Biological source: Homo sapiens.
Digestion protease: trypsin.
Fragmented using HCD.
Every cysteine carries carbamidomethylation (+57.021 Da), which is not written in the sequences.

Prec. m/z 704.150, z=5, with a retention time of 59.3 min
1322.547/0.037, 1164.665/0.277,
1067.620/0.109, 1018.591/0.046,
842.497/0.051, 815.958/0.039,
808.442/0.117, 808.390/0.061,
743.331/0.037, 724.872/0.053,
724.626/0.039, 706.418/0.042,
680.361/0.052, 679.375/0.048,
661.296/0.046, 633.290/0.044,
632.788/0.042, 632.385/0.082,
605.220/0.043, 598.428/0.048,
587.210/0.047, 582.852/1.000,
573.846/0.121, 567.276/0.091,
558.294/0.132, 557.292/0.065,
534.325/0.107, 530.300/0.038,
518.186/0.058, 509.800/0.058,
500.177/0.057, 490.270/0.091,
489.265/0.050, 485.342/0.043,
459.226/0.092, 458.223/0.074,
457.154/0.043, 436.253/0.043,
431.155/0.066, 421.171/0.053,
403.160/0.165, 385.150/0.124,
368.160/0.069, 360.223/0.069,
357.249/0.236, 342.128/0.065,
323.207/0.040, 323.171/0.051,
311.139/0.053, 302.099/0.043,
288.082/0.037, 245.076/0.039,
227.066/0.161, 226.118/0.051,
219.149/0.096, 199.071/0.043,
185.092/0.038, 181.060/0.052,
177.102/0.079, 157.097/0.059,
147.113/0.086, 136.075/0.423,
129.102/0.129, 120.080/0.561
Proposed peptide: EN[+0.9840]GFSSPPQIKDEPEDDGYFVPPKEDIKPLK
Chance of being right: 0.90
Mods: deamidation on N2
Chemical formula: C159H238N36O54
Intensity explained: 64%
Bond coverage: 11 of 30
Protein: DNA topoisomerase 1 (TOP1, P11387)
Protein positions: 107-137
Taxon: Homo sapiens
Residues whose order the peaks leave open: E1-N2, F4-D17, G18-F20, P23-K24, E25-D26, P29-L30
Matched peaks: 120.08 is imm. F, 129.10 is y1-H2O, 136.08 is imm. Y, 147.11 is y1, 157.10 is SP-CO internal, 185.09 is SP internal, 226.12 is PQ internal, 227.07 is b2-H2O, 245.08 is b2, 288.08 is DDG internal, 302.10 is b3, 311.14 is YF internal, 323.17 is PPQ internal, 323.21 is PPK internal, 342.13 is DEP internal, 357.25 is y3, 368.16 is GYF internal, 431.16 is b4-H2O, 436.25 is PPQI internal, 457.15 is PEDD internal, 485.34 is y4, 518.19 is b5-H2O, 534.33 is y9 2+, 567.28 is PPKED internal, 573.85 is y10-H2O 2+, 582.85 is y10 2+, 598.43 is y5, 605.22 is b6-H2O, 632.39 is y11 2+, 679.38 is PPQIKD internal, 680.36 is PPKEDI internal, 815.96 is y14 2+, 842.50 is y7